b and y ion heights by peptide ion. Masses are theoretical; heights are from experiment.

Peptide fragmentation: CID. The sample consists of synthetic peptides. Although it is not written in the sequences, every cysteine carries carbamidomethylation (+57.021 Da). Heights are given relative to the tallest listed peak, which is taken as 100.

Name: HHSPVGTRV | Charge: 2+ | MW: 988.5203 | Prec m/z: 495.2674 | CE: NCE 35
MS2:
pk 230.109 2 [b4 2+]
pk 266.166 1 [y5 2+]
pk 274.187 1 [y2]
pk 275.125 71 [b2]
pk 308.154 1 [b6 2+]
pk 358.208 3 [y7 2+]
pk 358.677 7 [b7 2+]
pk 362.157 10 [b3]
pk 375.235 2 [y3]
pk 426.738 66 [y8 2+]
pk 432.257 3 [y4]
pk 436.728 100 [b8 2+]
pk 531.325 2 [y5]
pk 558.278 1 [b5]
pk 615.300 1 [b6]
pk 628.378 25 [y6]
pk 715.410 82 [y7]
pk 716.347 34 [b7]
pk 852.469 6 [y8]

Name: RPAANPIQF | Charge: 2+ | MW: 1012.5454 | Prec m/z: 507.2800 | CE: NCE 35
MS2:
pk 166.086 4 [y1]
pk 254.161 1 [b2]
pk 255.643 1 [b5 2+]
pk 294.145 25 [y2]
pk 304.169 11 [b6 2+]
pk 325.198 1 [b3]
pk 360.711 21 [b7 2+]
pk 396.235 3 [b4]
pk 407.229 1 [y3]
pk 424.741 100 [b8 2+]
pk 510.278 2 [b5]
pk 607.331 1 [b6]
pk 618.325 1 [y5]
pk 689.362 1 [y6]
pk 720.415 58 [b7]
pk 760.399 1 [y7]
pk 848.474 11 [b8]
pk 857.452 1 [y8]

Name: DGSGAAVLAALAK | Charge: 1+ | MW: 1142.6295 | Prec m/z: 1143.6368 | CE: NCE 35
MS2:
pk 331.234 1 [y3]
pk 388.146 1 [b5]
pk 402.271 9 [y4]
pk 459.183 5 [b6]
pk 473.308 15 [y5]
pk 558.252 15 [b7]
pk 586.392 20 [y6]
pk 671.336 15 [b8]
pk 685.461 9 [y7]
pk 742.373 28 [b9]
pk 756.498 8 [y8]
pk 813.410 63 [b10]
pk 827.535 7 [y9]
pk 884.556 22 [y10]
pk 926.494 46 [b11]
pk 971.588 6 [y11]
pk 997.531 40 [b12]
pk 1028.610 100 [y12]

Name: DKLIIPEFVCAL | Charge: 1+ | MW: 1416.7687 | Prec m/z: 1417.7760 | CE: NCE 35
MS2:
pk 462.238 1 [y4]
pk 470.297 2 [b4]
pk 583.381 7 [b5]
pk 609.307 3 [y5]
pk 680.434 1 [b6]
pk 738.349 1 [y6]
pk 809.477 6 [b7]
pk 835.402 100 [y7]
pk 948.486 21 [y8]
pk 956.545 11 [b8]
pk 1055.614 36 [b9]
pk 1061.570 3 [y9]
pk 1174.654 2 [y10]
pk 1215.644 15 [b10]
pk 1286.681 39 [b11]
pk 1302.749 44 [y11]